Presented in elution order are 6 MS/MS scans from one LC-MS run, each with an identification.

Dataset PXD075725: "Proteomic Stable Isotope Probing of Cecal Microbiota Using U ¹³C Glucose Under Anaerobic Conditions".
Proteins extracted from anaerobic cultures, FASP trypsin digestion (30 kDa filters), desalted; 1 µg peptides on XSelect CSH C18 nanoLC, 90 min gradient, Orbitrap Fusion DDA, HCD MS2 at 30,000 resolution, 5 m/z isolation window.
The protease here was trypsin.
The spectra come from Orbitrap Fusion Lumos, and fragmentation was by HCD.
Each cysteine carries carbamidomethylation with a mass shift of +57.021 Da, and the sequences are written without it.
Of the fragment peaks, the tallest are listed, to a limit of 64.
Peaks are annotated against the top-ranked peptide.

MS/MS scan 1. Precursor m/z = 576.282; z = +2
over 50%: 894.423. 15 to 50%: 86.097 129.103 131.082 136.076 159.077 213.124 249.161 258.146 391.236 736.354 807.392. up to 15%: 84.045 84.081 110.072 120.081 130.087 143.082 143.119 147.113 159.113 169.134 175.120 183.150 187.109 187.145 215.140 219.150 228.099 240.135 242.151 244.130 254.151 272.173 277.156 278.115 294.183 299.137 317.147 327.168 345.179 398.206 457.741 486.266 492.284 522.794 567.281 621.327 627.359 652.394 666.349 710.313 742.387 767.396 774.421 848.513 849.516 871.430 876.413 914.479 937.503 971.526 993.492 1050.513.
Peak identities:
147.113 → y1 +K
294.183 → y2 +F
391.236 → y3 +P
492.284 → y4 +T
621.327 → y5 +E
736.354 → y6 +D
807.392 → y7 +A
894.423 → y8 +S
993.492 → y9 +V
1050.513 → y10 +G
159.077 → b2 +TG
258.146 → b3 +V
345.179 → b4 +S
129.103 → y1-18
130.087 → y1-17
277.156 → y2-17
876.413 → y8-18
240.135 → b3-18
327.168 → b4-18
398.206 → b5-18
131.082 → a2
567.281 → precursor-18^2
159.113 → VS-28 internal
187.109 → VS internal
244.130 → GVS internal
84.045 → immonium E-18
84.081 → immonium K-17
120.081 → immonium F
Plausible peptides:
1) TGVSADETPFK (confidence 0.99)

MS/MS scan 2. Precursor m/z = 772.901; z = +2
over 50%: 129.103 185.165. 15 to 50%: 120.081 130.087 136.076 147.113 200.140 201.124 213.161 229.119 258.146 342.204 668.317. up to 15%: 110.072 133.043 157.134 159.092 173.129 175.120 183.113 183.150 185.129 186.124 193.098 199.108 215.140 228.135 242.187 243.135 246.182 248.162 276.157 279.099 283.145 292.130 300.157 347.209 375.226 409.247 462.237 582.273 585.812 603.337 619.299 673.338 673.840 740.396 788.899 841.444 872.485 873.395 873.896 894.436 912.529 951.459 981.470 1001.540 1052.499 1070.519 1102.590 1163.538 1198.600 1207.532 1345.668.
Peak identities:
147.113 → y1 +K
276.157 → y2 +E
375.226 → y3 +V
603.337 → y5 +DL
740.396 → y6 +H
841.444 → y7 +T
1198.600 → y10 +DEL
1345.668 → y11 +F
673.338 → y11^2
200.140 → b2 +AK
347.209 → b3 +F
462.237 → b4 +D
129.103 → y1-18
130.087 → y1-17
258.146 → y2-18
183.113 → b2-17
342.204 → LVE internal
110.072 → immonium H
120.081 → immonium F
673.840 → y11^2 isotope
Plausible peptides:
1) AKFDELTHDLVEK (confidence 0.99)

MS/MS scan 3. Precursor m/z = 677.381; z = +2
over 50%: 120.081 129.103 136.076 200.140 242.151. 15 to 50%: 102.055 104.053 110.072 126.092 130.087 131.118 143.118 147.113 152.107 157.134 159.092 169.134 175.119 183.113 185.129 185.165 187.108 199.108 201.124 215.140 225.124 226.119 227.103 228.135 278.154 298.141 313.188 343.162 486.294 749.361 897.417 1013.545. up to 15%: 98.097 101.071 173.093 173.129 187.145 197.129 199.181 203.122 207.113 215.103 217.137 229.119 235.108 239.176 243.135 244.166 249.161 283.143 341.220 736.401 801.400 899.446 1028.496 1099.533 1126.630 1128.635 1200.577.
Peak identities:
147.113 → y1 +K
278.154 → y2 +M
1013.545 → y9
1126.630 → y10 +L
228.135 → b2 +NI
341.220 → b3 +L
129.103 → y1-18
130.087 → y1-17
200.140 → a2
102.055 → immonium E
104.053 → immonium M
110.072 → immonium H
Plausible peptides:
1) NILSHEGVLLMK (confidence 0.90)
Another precursor seems to contribute: LQAAFPEATAENCSHLLR [z=3] - y1 175.119, b2 242.151, b3 313.188, y8 1028.496, y9 1099.533, y10 1200.577

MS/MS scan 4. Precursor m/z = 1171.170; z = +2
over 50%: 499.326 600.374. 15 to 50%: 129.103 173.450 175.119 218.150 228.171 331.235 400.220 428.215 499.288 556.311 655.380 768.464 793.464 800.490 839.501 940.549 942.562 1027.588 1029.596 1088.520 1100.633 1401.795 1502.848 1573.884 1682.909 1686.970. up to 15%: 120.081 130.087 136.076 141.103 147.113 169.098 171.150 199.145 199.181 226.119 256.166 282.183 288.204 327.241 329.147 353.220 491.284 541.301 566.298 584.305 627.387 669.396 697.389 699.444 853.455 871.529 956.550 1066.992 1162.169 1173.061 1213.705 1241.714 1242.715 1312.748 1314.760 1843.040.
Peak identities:
147.113 → y1 +K
218.150 → y2 +A
331.235 → y3 +L
499.326 → y5 +PA
600.374 → y6 +T
699.444 → y7 +V
800.490 → y8 +T
871.529 → y9 +A
942.562 → y10 +A
1029.596 → y11 +S
1100.633 → y12 +A
1314.760 → y14 +TL
1401.795 → y15 +S
1502.848 → y16 +T
1573.884 → y17 +A
1686.970 → y18 +I
228.171 → b2 +VK
327.241 → b3 +V
499.288 → b5 +GD
556.311 → b6 +G
655.380 → b7 +V
768.464 → b8 +I
839.501 → b9 +A
940.549 → b10 +T
1027.588 → b11 +S
1241.714 → b13 +TL
1312.748 → b14 +A
129.103 → y1-18
130.087 → y1-17
627.387 → a7
1162.169 → precursor-18^2
141.103 → PA-28 internal
169.098 → PA internal
256.166 → ALA internal
282.183 → PAL internal
329.147 → VGDG internal
353.220 → PALA internal
400.220 → KVGD internal
1242.715 → b13 isotope
Plausible peptides:
1) VKVGDGVIATSTLASAATVTPALAK (confidence 0.99)

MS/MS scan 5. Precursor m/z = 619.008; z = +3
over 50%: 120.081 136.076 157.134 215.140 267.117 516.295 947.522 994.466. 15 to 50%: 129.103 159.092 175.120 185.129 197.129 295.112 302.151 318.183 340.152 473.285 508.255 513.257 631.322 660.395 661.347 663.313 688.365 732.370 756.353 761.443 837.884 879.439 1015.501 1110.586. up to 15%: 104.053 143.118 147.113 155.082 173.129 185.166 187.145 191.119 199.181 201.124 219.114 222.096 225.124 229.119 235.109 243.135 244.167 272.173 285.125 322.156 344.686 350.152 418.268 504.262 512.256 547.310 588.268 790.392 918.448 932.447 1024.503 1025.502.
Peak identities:
175.120 → y1 +R
473.285 → y5
661.347 → y7 +GM
790.392 → y8 +E
918.448 → y10 +GA
1015.501 → y11 +P
508.255 → y11^2
185.129 → b2 +AL
157.134 → a2
104.053 → immonium M
Plausible peptides:
1) ALGATIVLTPGAEGMGGAIR (confidence 0.90)
Another precursor seems to contribute: EIDFTDPFPR [z=2] - b2 243.135, y2 272.173, y4 516.295, y5 631.322, y6 732.370, y7 879.439, y8 994.466

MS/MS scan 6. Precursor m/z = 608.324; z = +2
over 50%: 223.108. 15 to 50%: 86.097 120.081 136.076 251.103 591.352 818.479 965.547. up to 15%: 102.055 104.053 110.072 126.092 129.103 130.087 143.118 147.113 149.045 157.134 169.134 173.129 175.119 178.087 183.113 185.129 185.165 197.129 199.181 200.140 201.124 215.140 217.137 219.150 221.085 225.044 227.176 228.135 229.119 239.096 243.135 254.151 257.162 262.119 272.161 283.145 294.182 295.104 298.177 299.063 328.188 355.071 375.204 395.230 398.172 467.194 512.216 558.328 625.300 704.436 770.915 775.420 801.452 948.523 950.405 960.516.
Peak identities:
147.113 → y1 +K
294.182 → y2 +F
395.230 → y3 +T
591.352 → y5 +PV
704.436 → y6 +L
818.479 → y7 +N
965.547 → y8 +F
251.103 → b2 +SY
398.172 → b3 +F
512.216 → b4 +N
625.300 → b5 +L
129.103 → y1-18
130.087 → y1-17
801.452 → y7-17
948.523 → y8-17
223.108 → a2
169.134 → PV-28 internal
173.129 → VT-28 internal
183.113 → VT-18 internal
197.129 → PV internal
200.140 → NL-28 internal
201.124 → VT internal
228.135 → NL internal
262.119 → FN internal
298.177 → PVT internal
375.204 → FNL internal
86.097 → immonium L/I
120.081 → immonium F
136.076 → immonium Y
Plausible peptides:
1) SYFNLPVTFK (confidence 0.99)